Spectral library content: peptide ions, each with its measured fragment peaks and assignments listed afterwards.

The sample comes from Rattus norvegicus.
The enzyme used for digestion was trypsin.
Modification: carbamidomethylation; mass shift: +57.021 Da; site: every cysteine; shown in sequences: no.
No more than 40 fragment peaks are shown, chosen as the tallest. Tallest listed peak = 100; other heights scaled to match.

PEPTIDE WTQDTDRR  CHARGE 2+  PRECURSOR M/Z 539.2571
```text
101.071/18 "immonium Q"
112.087/19 "immonium R-NH3"
130.065/29
132.081/11
159.092/100 "immonium W"
166.114/23
170.060/12
170.096/7
175.119/69 "y(1)"
199.965/9
215.118/8
230.114/7 "int TQ"
242.129/9
260.139/10 "a(2)"
271.107/13
271.187/10
274.151/26 "y(4)²⁺"
288.134/10 "b(2)"
313.209/17 "y(2)-H2O"
314.193/12 "y(2)-NH3"
331.220/59 "y(2)"
387.179/7 "y(6)-NH3²⁺"
395.694/12 "y(6)²⁺"
446.217/28 "y(7)²⁺"
460.168/8 "int QDTD"
522.231/11
529.284/9 "y(4)-H2O"
530.250/15 "p-H2O²⁺"
530.745/20 "p-NH3²⁺"
547.293/11 "y(4)"
602.289/7
645.292/14 "y(5)-NH3"
730.348/7
756.326/9
772.370/7 "y(6)-H2O"
773.353/17 "y(6)-NH3"
831.395/7
874.401/18 "y(7)-NH3"
903.393/7 "b(7)"
921.406/15
```
Confidence in the match: 95%

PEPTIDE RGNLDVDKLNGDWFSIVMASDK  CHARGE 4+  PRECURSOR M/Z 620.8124
```text
173.129/20
199.531/22
199.543/9
262.140/24 "y(2)"
303.215/18
349.173/46 "y(3)"
420.209/51 "y(4)"
446.273/46
497.279/18 "b(9)-H2O²⁺"
549.254/19
551.250/76 "y(5)"
556.284/61 "b(5)"
571.247/88
598.789/27
649.332/55 "b(12)²⁺"
650.320/100 "y(6)"
655.350/42 "b(6)"
728.372/17
763.405/29 "y(7)"
767.298/14
770.379/65 "b(7)"
787.402/30
850.435/57 "y(8)"
898.474/18 "b(8)"
```
Confidence in the match: 99%

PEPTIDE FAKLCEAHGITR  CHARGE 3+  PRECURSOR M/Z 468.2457
```text
110.071/48 "immonium H"
120.081/100 "immonium F"
129.102/66
175.119/28 "y(1)"
191.117/24 "a(2)"
200.059/11
200.072/31
215.139/41 "int IT"
243.134/21
292.169/34 "y(5)²⁺"
446.271/74 "y(4)"
450.211/11
472.224/26 "y(8)²⁺"
528.765/16 "y(9)²⁺"
564.256/17
583.329/32 "y(5)"
654.366/25 "y(6)"
693.296/52
694.287/17
804.328/17
822.338/21
943.441/25 "y(8)"
```
Confidence in the match: 99%

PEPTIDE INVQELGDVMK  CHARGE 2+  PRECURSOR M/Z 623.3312
```text
86.097/100 "immonium L/I"
110.072/6
120.081/9
129.102/11 "y(1)-H2O"
130.086/3 "y(1)-NH3"
132.102/13
133.043/27
133.061/6
143.118/10
147.113/10 "y(1)"
173.129/11
183.113/11
186.124/8
187.108/6
200.139/6 "a(2)"
201.124/8
211.108/9 "b(2)-NH3"
219.134/18
220.075/6
228.134/46 "b(2)"
244.093/11
248.071/10
278.154/7 "y(2)"
282.181/6
286.139/3 "int LGD"
327.203/5 "b(3)"
377.222/9 "y(3)"
379.165/8
397.173/6
397.307/12
404.124/9
526.216/5
549.269/14 "y(5)"
662.355/14 "y(6)"
791.398/14 "y(7)"
901.446/5 "y(8)-H2O"
902.429/23 "y(8)-NH3"
919.455/7 "y(8)"
1018.524/17 "y(9)"
1132.567/7 "y(10)"
```
Confidence in the match: 99%